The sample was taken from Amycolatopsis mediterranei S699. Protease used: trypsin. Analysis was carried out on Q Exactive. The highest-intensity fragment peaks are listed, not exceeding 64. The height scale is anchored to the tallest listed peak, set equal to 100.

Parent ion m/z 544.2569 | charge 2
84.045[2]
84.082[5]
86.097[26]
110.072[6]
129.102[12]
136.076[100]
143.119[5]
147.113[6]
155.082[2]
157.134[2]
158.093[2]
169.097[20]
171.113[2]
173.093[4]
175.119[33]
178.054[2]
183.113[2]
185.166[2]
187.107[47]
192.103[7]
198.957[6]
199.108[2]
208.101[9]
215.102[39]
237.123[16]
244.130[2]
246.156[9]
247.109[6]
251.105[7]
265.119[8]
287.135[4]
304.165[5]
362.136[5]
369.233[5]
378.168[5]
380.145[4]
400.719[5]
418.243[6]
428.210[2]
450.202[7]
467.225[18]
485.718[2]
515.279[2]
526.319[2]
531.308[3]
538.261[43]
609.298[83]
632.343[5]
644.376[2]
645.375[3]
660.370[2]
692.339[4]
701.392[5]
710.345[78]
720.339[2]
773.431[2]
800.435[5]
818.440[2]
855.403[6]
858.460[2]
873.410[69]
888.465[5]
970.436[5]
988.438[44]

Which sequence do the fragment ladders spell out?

Precursor: m/z 544.2569; charge: 2+; neutral mass: 1086.499 Da.

The y-ion series, read from the C-terminus, with a start of 19.018 (water plus a proton):
y1 175.119: +156.101 = R
y2 304.165: +129.046 = E
y3 467.225: +163.060 = Y
y4 538.261: +71.036 = A
y5 609.298: +71.037 = A
y6 710.345: +101.047 = T
y7 873.410: +163.065 = Y
y8 988.438: +115.028 = D
MH+ - last y ion: 99.07 = V

Take a proton (1.007) as the start and read the b series from the N-terminus:
b2 215.102: +214.095 = a mass that would fit D + V
b3 378.168: +163.066 = Y

Peptide: VDYTAAYER | calculated mass: 1086.498 Da.

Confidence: 99%
Matched peaks: 175.119 y1 | 304.165 y2 | 467.225 y3 | 538.261 y4 | 609.298 y5 | 710.345 y6 | 873.410 y7 | 988.438 y8 | 215.102 b2 | 378.168 b3 | 158.093 y1-17 | 287.135 y2-17 | 450.202 y3-17 | 692.339 y6-18 | 855.403 y7-18 | 485.718 y8-18^2 | 187.107 a2 | 155.082 int TA-18 | 173.093 int TA | 237.123 int YT-28 | 244.130 int TAA | 247.109 int YT-18 | 265.119 int YT | 362.136 int DYT-18 | 380.145 int DYT | 84.045 Imm-E-18 | 136.076 Imm-Y